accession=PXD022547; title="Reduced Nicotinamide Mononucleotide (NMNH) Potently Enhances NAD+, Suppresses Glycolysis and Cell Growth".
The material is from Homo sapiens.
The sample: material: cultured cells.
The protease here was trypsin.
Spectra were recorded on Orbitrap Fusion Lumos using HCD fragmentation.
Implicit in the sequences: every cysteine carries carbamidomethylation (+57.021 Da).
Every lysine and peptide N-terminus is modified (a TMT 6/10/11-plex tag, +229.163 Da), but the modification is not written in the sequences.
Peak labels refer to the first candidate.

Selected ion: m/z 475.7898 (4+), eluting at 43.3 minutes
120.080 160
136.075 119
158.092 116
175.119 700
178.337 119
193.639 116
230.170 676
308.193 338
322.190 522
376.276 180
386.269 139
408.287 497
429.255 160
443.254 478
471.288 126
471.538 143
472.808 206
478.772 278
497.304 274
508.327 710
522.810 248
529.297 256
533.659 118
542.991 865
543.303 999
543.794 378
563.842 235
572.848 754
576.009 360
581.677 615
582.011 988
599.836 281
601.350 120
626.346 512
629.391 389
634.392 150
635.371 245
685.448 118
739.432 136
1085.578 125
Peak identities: y1-NH3 158.092, y1 175.119, b1^2+ 193.639, whole tag 230.170, b3^2+ 322.190, b1 386.269, y5^2+ 408.287, b5^2+ 443.254, parent-H2O^4+ 471.288, parent-NH3^4+ 471.538, y6^2+ 472.808, b6^2+ 478.772, b2-NH3 497.304, y7^2+ 508.327, b10^3+ 542.991, y8-H2O^2+ 563.842, y8^2+ 572.848, b11^3+ 576.009, b8^2+ 599.836, b3-NH3 626.346, y9^2+ 629.391, b4-NH3 739.432, b7 1085.578
Candidate: RQELEAELAKVR
Assignment confidence: 99%
Formula: C77[13C]8H148N22[15N]2O24; Calculated monoisotopic mass: 1899.1307 Da; Precursor mass error: -0.3 ppm; Order not fixed by the main ion series: Q2-E3, A9-K10